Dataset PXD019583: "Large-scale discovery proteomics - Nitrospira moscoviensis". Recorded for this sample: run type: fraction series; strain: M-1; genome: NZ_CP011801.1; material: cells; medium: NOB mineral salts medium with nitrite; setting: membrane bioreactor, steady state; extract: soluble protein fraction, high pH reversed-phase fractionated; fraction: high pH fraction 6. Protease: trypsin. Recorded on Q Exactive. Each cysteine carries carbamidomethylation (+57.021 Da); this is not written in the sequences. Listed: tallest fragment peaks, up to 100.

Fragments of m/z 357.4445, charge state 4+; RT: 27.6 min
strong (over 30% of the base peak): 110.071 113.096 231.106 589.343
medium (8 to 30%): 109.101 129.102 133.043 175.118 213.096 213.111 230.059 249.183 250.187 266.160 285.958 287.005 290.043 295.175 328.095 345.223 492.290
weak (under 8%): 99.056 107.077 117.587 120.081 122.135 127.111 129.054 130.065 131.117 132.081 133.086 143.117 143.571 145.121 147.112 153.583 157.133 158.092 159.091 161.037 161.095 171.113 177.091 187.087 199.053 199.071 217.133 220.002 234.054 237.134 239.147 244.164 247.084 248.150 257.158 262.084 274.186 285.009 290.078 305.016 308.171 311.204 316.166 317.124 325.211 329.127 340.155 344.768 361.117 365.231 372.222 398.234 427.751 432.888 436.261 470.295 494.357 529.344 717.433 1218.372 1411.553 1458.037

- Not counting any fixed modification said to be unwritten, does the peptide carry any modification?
  No, nothing to report.

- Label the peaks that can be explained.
  589.343 [y5]; 110.071 [imm H]; 175.118 [y1]; 345.223 [y3]; 492.290 [y4]; 133.043 [imm C(cam)]; 295.175 [y5^2]; 717.433 [y6]; 274.186 [y2]; 120.081 [imm F]; 361.117 [internal CEA]; 427.751 [y7^2]; 257.158 [y2-17]; 158.092 [y1-17]; 308.171 [internal AVH]; 316.166 [internal PFA]

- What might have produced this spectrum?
  LCEAVHKPFAVR (99%)

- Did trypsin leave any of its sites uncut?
  It has none.

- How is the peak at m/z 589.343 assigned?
  The ion y5 gives the peak at m/z 589.343; it corresponds to the last 5 residues (PFAVR), charge 1+.

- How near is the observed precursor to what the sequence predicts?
  Error -4.3 ppm vs. calculated m/z 357.4460.